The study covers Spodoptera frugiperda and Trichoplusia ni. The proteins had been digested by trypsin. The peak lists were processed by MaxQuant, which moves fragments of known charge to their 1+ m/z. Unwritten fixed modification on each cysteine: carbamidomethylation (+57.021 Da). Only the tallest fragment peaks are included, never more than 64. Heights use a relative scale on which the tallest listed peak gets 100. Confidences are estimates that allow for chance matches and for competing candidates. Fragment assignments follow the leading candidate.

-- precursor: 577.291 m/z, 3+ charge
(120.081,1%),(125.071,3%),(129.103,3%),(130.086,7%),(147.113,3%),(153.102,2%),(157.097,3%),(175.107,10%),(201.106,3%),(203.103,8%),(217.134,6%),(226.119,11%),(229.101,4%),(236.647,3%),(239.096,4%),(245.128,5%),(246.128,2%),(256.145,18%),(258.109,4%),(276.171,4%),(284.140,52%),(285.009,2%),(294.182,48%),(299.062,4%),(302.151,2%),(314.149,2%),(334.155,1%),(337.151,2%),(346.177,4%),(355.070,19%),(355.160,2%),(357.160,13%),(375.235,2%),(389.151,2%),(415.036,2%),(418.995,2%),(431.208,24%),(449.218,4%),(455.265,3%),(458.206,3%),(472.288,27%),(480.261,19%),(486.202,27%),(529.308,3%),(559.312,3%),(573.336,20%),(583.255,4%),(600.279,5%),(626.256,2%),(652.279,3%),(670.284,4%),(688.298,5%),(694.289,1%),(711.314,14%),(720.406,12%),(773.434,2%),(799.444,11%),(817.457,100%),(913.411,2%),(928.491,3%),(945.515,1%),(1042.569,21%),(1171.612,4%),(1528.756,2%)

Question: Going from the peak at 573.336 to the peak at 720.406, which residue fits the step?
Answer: The observed gap, 147.070, agrees with the residue mass of phenylalanine (F), 147.068.

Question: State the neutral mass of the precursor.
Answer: 1728.851 Da, from (m/z − 1.00728) × 3.

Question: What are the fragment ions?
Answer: [(375.235, "y3 +ISR"), (472.288, "y4 +P"), (236.647, "y4++"), (573.336, "y5 +T"), (720.406, "y6 +F"), (817.457, "y7 +P"), (945.515, "y8 +Q"), (1042.569, "y9 +P"), (1171.612, "y10 +E"), (203.103, "b2 +TT"), (688.298, "b6"), (913.411, "b8 +PQ"), (245.128, "y2-NH3"), (455.265, "y4-NH3"), (799.444, "y7-H2O"), (928.491, "y8-NH3"), (670.284, "b6-H2O"), (175.107, "a2"), (201.106, "internal-PM-CO"), (226.119, "internal-PQ"), (229.101, "internal-PM"), (258.109, "internal-QE"), (337.151, "internal-QEP-H2O"), (346.177, "internal-PFT"), (355.160, "internal-QEP"), (357.160, "internal-PMQ"), (389.151, "internal-MQE"), (458.206, "internal-TPMQ"), (486.202, "internal-PMQE"), (583.255, "internal-PMQEP"), (711.314, "internal-PMQEPQ"), (120.081, "immonium F")]

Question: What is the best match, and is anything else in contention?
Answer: TTPMQEPQPFTPISR, 99%

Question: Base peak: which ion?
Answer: That peak, m/z 817.457, is y7: the last 7 residues (PFTPISR), charge 1+.

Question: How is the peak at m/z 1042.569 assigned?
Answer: That's y9 at m/z 1042.569, in other words the last 9 residues (PQPFTPISR), charge 1+.